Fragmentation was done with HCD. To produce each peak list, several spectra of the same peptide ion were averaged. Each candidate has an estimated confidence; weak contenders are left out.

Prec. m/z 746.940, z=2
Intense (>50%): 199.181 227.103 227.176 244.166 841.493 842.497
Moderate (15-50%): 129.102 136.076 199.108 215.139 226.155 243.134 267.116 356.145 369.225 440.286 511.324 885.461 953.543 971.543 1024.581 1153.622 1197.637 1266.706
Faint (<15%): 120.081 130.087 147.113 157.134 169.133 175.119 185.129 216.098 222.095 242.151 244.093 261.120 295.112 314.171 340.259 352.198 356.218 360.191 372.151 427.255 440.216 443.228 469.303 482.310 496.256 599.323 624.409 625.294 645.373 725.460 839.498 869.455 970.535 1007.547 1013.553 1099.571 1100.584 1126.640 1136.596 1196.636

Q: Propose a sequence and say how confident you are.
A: LILEANNTIAPVPK
Probability correct: 0.99
Close rivals: -

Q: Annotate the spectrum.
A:
129.10 y1-H2O
130.09 y1-NH3
147.11 y1
199.18 a2
226.16 y2-H2O
227.18 b2
244.17 y2
314.17 LEA internal
340.26 b3
356.22 ILE internal
427.26 ILEA internal
440.29 y4
443.23 NNTI internal
469.30 b4
511.32 y5
624.41 y6
725.46 y7
839.50 y8
953.54 y9
1007.55 y10-NH3
1024.58 y10
1136.60 y11-NH3
1153.62 y11
1266.71 y12

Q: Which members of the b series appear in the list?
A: b2, b3 and b4.

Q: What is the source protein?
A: Probable L,D-transpeptidase YnhG (ynhG, P76193), residues 64 to 77.